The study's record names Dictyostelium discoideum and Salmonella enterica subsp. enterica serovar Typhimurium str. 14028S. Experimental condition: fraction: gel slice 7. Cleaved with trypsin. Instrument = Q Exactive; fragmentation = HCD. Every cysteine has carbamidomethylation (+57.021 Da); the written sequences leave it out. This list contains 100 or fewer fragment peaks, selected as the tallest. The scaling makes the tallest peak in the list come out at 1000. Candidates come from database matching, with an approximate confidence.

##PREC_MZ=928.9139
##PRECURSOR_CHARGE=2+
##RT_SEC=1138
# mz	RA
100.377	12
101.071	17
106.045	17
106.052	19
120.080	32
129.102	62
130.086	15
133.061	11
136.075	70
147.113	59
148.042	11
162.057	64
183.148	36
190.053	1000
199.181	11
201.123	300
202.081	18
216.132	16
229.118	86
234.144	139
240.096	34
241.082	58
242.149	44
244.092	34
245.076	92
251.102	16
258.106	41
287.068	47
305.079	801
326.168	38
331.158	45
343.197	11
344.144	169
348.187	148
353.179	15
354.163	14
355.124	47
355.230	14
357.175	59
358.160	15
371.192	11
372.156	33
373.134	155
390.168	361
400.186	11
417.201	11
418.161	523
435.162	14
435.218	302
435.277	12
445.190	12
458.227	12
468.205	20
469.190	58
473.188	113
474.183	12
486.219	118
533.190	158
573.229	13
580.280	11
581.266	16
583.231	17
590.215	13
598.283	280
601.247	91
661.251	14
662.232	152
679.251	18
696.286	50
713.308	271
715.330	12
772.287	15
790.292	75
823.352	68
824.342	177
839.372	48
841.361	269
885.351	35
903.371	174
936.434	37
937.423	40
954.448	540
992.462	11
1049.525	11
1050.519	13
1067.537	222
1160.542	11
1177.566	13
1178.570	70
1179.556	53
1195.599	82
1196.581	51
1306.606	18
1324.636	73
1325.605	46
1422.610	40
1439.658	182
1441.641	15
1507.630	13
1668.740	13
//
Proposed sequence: [Acetyl]-M[Oxidation]DIDEQIIQDYSNSK
Estimated confidence: 99%
PTMs: acetylation on the N-terminus and oxidation on M1
Chemical formula: C77H121N19O32S
Precursor mass error: -0.7 ppm
Matched intensity: 91%
Backbone bonds with an ion: 14 of 14
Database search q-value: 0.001
Protein's organism: Dictyostelium discoideum
Order taken from the database: none
Ions assigned:
| m/z | ion |
|---|---|
| 101.071 | Imm-Q |
| 129.102 | y1-H2O |
| 130.086 | y1-NH3 |
| 136.075 | Imm-Y |
| 147.113 | y1 |
| 162.057 | a1 |
| 190.053 | b1 |
| 201.123 | internal-DI-CO |
| 202.081 | internal-SN |
| 216.132 | y2-H2O |
| 229.118 | internal-DI |
| 234.144 | y2 |
| 240.096 | internal-EQ-H2O |
| 241.082 | b2-CH4SO |
| 242.149 | internal-QI |
| 244.092 | internal-QD |
| 245.076 | internal-DE |
| 251.102 | internal-YS |
| 258.106 | internal-EQ |
| 287.068 | b2-H2O |
| 305.079 | b2 |
| 331.158 | y3-NH3 |
| 344.144 | internal-DID |
| 348.187 | y3 |
| 353.179 | internal-EQI-H2O |
| 354.163 | b3-CH4SO |
| 355.124 | internal-DEQ-H2O |
| 355.230 | internal-QII |
| 357.175 | internal-IQD |
| 358.160 | internal-IDE |
| 371.192 | internal-EQI |
| 373.134 | internal-DEQ |
| 390.168 | a3 |
| 418.161 | b3 |
| 435.218 | y4 |
| 469.190 | b4-CH4SO |
| 473.188 | internal-DIDE |
| 486.219 | internal-IDEQ |
| 533.190 | b4 |
| 598.283 | y5 |
| 662.232 | b5 |
| 696.286 | y6-NH3 |
| 713.308 | y6 |
| 772.287 | b6-H2O |
| 790.292 | b6 |
| 823.352 | y7-H2O |
| 824.342 | y7-NH3 |
| 839.372 | b7-CH4SO |
| 841.361 | y7 |
| 903.371 | b7 |
| 936.434 | y8-H2O |
| 937.423 | y8-NH3 |
| 954.448 | y8 |
| 1049.525 | y9-H2O |
| 1050.519 | y9-NH3 |
| 1067.537 | y9 |
| 1177.566 | y10-H2O |
| 1178.570 | y10-NH3 |
| 1195.599 | y10 |
| 1324.636 | y11 |
| 1422.610 | b11 |
| 1439.658 | y12 |